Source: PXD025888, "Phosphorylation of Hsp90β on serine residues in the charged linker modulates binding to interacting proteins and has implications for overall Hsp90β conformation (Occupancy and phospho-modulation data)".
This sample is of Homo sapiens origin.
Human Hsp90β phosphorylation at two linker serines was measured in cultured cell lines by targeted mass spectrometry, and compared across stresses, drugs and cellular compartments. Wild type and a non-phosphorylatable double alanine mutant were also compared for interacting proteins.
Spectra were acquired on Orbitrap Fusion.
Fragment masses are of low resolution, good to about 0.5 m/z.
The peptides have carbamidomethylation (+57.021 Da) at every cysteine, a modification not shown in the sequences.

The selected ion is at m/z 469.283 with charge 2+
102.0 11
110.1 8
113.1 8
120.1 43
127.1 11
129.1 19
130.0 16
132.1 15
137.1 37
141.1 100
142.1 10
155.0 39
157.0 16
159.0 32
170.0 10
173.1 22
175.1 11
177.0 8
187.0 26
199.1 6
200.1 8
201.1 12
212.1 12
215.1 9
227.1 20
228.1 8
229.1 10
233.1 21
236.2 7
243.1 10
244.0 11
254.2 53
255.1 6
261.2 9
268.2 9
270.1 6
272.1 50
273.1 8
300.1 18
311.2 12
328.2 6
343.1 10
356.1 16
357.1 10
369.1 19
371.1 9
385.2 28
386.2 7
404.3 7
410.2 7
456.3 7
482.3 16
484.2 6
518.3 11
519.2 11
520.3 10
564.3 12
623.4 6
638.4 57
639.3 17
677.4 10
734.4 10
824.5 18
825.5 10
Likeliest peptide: LWGVIDVK(+8)
Estimated probability: 0.99
Monoisotopic mass: 936.5524 Da
Matched intensity: 37%
Bond coverage: 6 of 7
Protein match: Cysteine and histidine-rich domain-containing protein 1 (CHORDC1, Q9UHD1)
Protein positions: 282-289
Taxon: Homo sapiens
Stretches of unproven order: G3-V4
Fragment ions:
- 137.1: y1-H2O
- 155.0: y1
- 159.0: Imm-W
- 236.2: y2-H2O
- 254.2: y2
- 272.1: a2
- 300.1: b2
- 369.1: y3
- 456.3: b4
- 482.3: y4
- 564.3: y5-NH3
- 638.4: y6
- 639.3: y6 M+1
- 824.5: y7
- 825.5: y7 M+1